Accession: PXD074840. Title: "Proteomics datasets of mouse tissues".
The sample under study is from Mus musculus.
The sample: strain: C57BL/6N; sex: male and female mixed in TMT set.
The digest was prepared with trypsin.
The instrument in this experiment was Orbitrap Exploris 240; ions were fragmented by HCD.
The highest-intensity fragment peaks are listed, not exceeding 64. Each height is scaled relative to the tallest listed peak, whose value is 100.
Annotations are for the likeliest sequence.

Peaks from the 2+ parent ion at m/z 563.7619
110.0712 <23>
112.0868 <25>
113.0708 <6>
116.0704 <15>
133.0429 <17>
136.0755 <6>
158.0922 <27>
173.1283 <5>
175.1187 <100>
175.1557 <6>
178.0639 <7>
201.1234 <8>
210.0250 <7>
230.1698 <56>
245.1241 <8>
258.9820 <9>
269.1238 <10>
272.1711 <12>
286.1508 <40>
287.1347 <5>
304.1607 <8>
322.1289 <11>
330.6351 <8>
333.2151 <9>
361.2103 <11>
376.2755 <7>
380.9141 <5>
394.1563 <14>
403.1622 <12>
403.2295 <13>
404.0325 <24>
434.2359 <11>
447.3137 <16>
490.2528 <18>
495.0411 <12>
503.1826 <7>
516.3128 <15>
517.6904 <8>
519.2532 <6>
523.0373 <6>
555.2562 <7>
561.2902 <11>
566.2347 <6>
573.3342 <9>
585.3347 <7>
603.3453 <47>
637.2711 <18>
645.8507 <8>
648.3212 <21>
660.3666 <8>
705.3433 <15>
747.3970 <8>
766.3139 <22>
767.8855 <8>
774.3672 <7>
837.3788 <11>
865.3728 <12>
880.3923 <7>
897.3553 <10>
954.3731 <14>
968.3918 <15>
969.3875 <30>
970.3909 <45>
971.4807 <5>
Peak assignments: 175.12 is y1+; 566.23 is y5+; 637.27 is y6+; 766.31 is y7+; 361.21 is b1+; 490.25 is b2+; 561.29 is b3+; 648.32 is b4+; 705.34 is b5+; 865.37 is b6+; 158.09 is y1-NH3+; 245.12 is y2-NH3+; 333.22 is a1+; 837.38 is a6+; 112.09 is Imm-R-NH3; 133.04 is Imm-C(cam); 230.17 is intact tag
What it could be:
1) [+229.1629]-MEASGC[+57.0215]SR (prob. 99%)
Modified residues: a TMT 6/10/11-plex tag on the N-terminus and carbamidomethylation on C6 | Molecular formula: C40[13C]4H76N13[15N]O16S2 | Error: -1.5 ppm | Matched intensity: 40% | Bond coverage: 7 of 7 | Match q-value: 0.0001 | Species: Mus musculus | Residues whose order the peaks leave open: none